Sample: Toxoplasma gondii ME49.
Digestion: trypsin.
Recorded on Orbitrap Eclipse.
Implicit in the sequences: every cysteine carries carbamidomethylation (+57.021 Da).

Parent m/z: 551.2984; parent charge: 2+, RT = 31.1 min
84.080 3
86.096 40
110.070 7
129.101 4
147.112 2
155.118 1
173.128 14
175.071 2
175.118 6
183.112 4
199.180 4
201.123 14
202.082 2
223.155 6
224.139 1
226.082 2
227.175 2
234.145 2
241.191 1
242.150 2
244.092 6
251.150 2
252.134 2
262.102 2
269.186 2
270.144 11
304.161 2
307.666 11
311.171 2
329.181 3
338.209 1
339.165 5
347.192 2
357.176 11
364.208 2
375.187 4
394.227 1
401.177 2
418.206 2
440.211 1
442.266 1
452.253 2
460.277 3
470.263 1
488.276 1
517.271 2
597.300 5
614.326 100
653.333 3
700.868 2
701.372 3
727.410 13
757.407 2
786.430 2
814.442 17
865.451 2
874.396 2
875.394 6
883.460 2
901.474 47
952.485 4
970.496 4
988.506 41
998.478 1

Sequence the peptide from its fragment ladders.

Neutral precursor mass: 1100.582 Da, from m/z 551.2984 at charge 2+.

Stepping through the y ions from the C-terminus, beginning from water plus a proton (19.018):
y1 175.118: +156.100 = R
y2 304.161: +129.043 = E
y3 418.206: +114.045 = N
y4 517.271: +99.065 = V
y5 614.326: +97.055 = P
y6 727.410: +113.084 = L/I
y7 814.442: +87.032 = S
y8 901.474: +87.032 = S
y9 988.506: +87.032 = S
Final y -> MH+: 113.08 = L/I

We read the b series from the N-terminus, starting from a proton (1.007):
b2 201.123: +200.116 = a mass that would fit L/I + S, or T + V
b4 375.187: +174.064 = possibly S + S
b5 488.276: +113.089 = L/I

The peptide ISSSLPVNER is the match, with a theoretical mass of 1100.583 Da. Note that the steps do not separate L from I.

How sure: confident, 99%
Matched peaks:
614.326: y(5)
901.474: y(8)
988.506: y(9)
86.096: immonium L/I
814.442: y(7)
201.123: b(2)
173.128: a(2)
727.410: y(6)
307.666: y(5)^2
357.176: b(4)-18
270.144: b(3)-18
244.092: int NE
175.118: y(1)
597.300: y(5)-17
183.112: b(2)-18
375.187: b(4)
970.496: y(9)-18
460.277: a(5)
517.271: y(4)
418.206: y(3)
401.177: y(3)-17
347.192: a(4)
311.171: int PVN
262.102: int SSS
883.460: y(8)-18
304.161: y(2)
175.071: int SS
364.208: y(6)^2
226.082: int NE-18
488.276: b(5)
470.263: b(5)-18
440.211: int PVNE